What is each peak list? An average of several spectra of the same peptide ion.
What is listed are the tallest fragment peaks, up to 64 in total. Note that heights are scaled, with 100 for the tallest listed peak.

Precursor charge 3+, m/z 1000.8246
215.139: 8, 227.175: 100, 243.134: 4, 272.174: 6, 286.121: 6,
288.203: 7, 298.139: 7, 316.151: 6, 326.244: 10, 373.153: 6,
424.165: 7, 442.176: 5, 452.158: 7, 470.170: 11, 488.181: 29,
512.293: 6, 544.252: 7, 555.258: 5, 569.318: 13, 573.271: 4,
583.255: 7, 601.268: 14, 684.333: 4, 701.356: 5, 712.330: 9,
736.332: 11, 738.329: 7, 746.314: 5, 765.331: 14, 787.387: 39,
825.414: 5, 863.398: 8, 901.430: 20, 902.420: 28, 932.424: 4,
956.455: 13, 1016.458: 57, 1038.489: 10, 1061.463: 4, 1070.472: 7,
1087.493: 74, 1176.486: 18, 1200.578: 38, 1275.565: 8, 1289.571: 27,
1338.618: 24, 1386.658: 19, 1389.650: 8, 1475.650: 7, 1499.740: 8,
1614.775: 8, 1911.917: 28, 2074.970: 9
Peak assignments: [(288.203, "y2 +LR"), (512.293, "y4 +SH"), (569.318, "y5 +G"), (787.387, "y7 +SM"), (902.420, "y8 +N[+0.9840]"), (1016.458, "y9 +N"), (1087.493, "y10 +A"), (544.252, "y10^2"), (1200.578, "y11 +L"), (1499.740, "y13 +LW"), (1911.917, "y17"), (956.455, "y17^2"), (2074.970, "y18 +Y"), (227.175, "b2 +II"), (326.244, "b3 +V"), (1070.472, "y10-NH3"), (863.398, "y15-H2O^2"), (286.121, "internal-PGM"), (298.139, "internal-PAE"), (316.151, "internal-SDI"), (373.153, "internal-PGMS"), (488.181, "internal-PGMSD"), (601.268, "internal-PGMSDI"), (712.330, "internal-PAEDLW")]
Candidates: {"IIVPGMSDIYPAEDLWLANN[+0.9840]SMGSHLR": 0.75, "IIVPGMSDIYPAEDLWLAN[+0.9840]NSMGSHLR": 0.20}
From protein: Ribosomal protein S12 methylthiotransferase accessory factor YcaO (ycaO, P75838)

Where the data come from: Species sampled: Escherichia coli. Peptides were fragmented with HCD.